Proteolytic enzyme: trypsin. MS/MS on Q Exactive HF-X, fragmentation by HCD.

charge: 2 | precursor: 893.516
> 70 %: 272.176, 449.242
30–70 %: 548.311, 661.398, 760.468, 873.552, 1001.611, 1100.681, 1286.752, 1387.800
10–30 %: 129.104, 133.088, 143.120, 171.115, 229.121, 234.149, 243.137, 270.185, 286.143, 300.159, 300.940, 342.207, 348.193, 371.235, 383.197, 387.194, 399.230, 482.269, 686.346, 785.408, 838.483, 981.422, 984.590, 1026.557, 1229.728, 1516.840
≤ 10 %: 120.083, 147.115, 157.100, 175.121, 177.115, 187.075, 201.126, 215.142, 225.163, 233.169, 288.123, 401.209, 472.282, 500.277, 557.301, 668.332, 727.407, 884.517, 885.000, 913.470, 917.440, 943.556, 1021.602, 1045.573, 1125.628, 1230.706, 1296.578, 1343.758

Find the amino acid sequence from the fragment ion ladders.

For precursor m/z 893.516 and charge 2+: neutral mass 1785.017 Da.

The y series goes from the C-terminus, and its starting value is water plus a proton (19.018):
y1 147.115: +128.097 = K
y2 234.149: +87.034 = S
y3 348.193: +114.044 = N
y4 449.242: +101.049 = T
y5 548.311: +99.069 = V
y6 661.398: +113.087 = L/I
y7 760.468: +99.070 = V
y8 873.552: +113.084 = L/I
y9 1001.611: +128.059 = Q
y10 1100.681: +99.070 = V
y11 1229.728: +129.047 = E
y12 1286.752: +57.024 = G
y13 1387.800: +101.048 = T
y14 1516.840: +129.040 = E
From the last y ion to the intact peptide (MH+): 269.18 = a gap (could be L/I + R, in either order)

Reading the b ions from the N-terminus, with a proton (1.007) as the start:
b? 157.100: +156.093 = a gap (could be R, or G + V, in either order)
b? 270.185: +113.085 = L/I
b? 399.230: +129.045 = E
b? 500.277: +101.047 = T
b? 557.301: +57.024 = G
b? 686.346: +129.045 = E
b? 785.408: +99.062 = V
b? 913.470: +128.062 = Q
b? 1026.557: +113.087 = L/I
b? 1125.628: +99.071 = V

Reading, N- to C-terminus: (156.093 Da)LETGEVQLVLVTNSK (unresolved stretches are given as masses). L = Leu or Ile.

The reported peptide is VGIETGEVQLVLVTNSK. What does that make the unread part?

The gap of 156.093 is VG, calculated 156.090.
The whole peptide comes to 1784.988 Da, against 1785.017 measured.

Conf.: high, 99%
Fragment ions:
* 129.104 = a2
* 143.120 = GI-CO internal
* 147.115 = y1
* 157.100 = b2
* 171.115 = GI internal
* 187.075 = GE internal
* 201.126 = VT internal
* 215.142 = IE-CO internal
* 229.121 = EV internal
* 234.149 = y2
* 243.137 = IE internal
* 270.185 = b3
* 286.143 = GEV internal
* 288.123 = ETG internal
* 300.159 = GIE internal
* 348.193 = y3
* 371.235 = a4
* 387.194 = TGEV internal
* 399.230 = b4
* 401.209 = GIET internal
* 449.242 = y4
* 472.282 = a5
* 482.269 = b5-H2O
* 500.277 = b5
* 548.311 = y5
* 557.301 = b6
* 661.398 = y6
* 668.332 = b7-H2O
* 686.346 = b7
* 760.468 = y7
* 785.408 = b8
* 873.552 = y8
* 884.517 = p-H2O²⁺
* 885.000 = p-NH3²⁺
* 913.470 = b9
* 984.590 = y9-NH3
* 1001.611 = y9
* 1026.557 = b10
* 1100.681 = y10
* 1125.628 = b11
* 1229.728 = y11
* 1286.752 = y12
* 1387.800 = y13
* 1516.840 = y14